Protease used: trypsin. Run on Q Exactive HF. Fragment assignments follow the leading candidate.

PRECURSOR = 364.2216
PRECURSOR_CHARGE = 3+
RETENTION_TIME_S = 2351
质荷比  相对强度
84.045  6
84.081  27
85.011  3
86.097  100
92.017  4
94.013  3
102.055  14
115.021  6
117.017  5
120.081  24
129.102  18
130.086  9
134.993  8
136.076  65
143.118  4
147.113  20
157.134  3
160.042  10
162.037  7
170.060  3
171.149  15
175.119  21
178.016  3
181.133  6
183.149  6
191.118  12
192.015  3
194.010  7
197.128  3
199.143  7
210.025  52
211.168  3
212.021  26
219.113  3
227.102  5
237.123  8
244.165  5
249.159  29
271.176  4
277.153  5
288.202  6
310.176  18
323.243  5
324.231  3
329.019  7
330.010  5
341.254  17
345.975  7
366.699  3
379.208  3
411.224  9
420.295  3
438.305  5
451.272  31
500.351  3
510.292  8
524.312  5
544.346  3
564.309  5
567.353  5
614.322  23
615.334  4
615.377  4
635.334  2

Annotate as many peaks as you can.
147.113 (y1) | 310.176 (y2) | 411.224 (y3) | 524.312 (y4) | 341.254 (b3) | 438.305 (b4) | 567.353 (b5) | 129.102 (y1-H2O) | 130.086 (y1-NH3) | 635.334 (y5-H2O) | 366.699 (y6-H2O²⁺) | 323.243 (b3-H2O) | 324.231 (b3-NH3) | 420.295 (b4-H2O) | 84.045 (Imm-E-H2O) | 84.081 (Imm-K-NH3) | 86.097 (Imm-L/I) | 102.055 (Imm-E) | 136.076 (Imm-Y)

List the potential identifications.
  KLVPELTYK | 99%